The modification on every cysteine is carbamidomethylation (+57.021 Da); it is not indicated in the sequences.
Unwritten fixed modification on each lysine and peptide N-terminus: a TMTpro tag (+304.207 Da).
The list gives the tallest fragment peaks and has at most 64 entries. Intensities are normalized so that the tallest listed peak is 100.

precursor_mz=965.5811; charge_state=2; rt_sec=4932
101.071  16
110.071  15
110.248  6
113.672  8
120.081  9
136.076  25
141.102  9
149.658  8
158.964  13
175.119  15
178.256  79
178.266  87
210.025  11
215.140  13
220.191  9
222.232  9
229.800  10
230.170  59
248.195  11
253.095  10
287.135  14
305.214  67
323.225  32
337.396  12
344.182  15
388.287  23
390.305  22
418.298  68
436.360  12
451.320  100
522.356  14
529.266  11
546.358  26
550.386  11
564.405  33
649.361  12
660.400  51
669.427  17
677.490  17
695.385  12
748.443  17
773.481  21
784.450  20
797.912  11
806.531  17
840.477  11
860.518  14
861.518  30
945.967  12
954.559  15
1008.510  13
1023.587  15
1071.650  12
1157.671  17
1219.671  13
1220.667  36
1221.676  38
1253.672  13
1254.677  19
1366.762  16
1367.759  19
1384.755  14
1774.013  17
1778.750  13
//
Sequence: LQNLSYTEILK
Reliability: 0.99
Other candidates: nothing close
PTMs: only the fixed ones
Formula: C76[13C]14H150N16[15N]4O25
Monoisotopic mass: 1929.1432 Da
Mass error: +2.3 ppm
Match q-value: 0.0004
Protein's organism: Mus musculus
Observed mass: 1929.148 Da
Stretches of unproven order: none
Assigned peaks:
Imm-Q	101.071
Imm-Y	136.076
intact tag	305.214
int TEI	344.182
a1+	390.305
b1+	418.298
y1+	451.320
b2+	546.358
y2+	564.405
b3+	660.400
y3+	677.490
b4+	773.481
y4+	806.531
b5+	860.518
b6+	1023.587
y7+	1157.671
b8+	1253.672
b8+ M+1	1254.677
b9+	1366.762
b9+ M+1	1367.759

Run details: The sample was obtained from Mus musculus. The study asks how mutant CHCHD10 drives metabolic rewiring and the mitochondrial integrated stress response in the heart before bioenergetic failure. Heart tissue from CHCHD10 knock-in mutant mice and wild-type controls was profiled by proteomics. Recorded for this sample: material: heart. Digested with trypsin. The fragmentation method was HCD, and the measurements were made on Orbitrap Fusion Lumos.